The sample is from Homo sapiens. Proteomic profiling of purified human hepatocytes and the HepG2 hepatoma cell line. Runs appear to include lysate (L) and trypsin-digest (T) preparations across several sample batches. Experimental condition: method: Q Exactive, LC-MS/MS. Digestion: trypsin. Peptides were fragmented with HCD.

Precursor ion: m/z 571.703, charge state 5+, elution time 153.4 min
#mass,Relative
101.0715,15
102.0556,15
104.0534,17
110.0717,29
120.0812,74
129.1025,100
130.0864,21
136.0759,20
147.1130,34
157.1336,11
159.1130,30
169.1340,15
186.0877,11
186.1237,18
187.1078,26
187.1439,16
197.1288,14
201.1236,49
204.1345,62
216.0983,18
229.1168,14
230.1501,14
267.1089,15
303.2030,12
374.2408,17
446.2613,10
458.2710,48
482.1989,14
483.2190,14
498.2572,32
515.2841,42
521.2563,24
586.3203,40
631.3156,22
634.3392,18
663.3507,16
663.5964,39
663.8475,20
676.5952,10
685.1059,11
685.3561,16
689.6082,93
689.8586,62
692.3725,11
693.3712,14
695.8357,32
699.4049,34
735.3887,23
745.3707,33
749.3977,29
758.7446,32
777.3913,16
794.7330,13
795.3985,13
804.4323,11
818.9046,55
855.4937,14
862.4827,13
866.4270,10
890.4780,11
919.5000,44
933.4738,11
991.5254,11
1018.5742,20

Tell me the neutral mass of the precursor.
Computed: 2853.479 Da. Method: (m/z − 1.00728) × 5.

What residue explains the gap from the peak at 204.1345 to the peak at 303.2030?
Gap 99.0685: valine (V), residue mass 99.0684.

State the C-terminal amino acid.
That is lysine (K).

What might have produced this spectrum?
  VSQEHPVVLTKFVEGAREVEMDAVGK 98%

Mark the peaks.
147.1130 -> y1; 204.1345 -> y2; 303.2030 -> y3; 374.2408 -> y4; 631.3156 -> y12(2+); 695.8357 -> y13(2+); 745.3707 -> y14(2+); 818.9046 -> y15(2+); 933.4738 -> y17(2+); 693.3712 -> y19(3+); 758.7446 -> y21(3+); 804.4323 -> y22(3+); 187.1078 -> b2; 777.3913 -> b7; 129.1025 -> y1-H2O; 130.0864 -> y1-NH3; 186.1237 -> y2-H2O; 159.1130 -> a2; 749.3977 -> a7; 482.1989 -> int(SQEH); 101.0715 -> immonium Q; 102.0556 -> immonium E; 104.0534 -> immonium M; 110.0717 -> immonium H; 120.0812 -> immonium F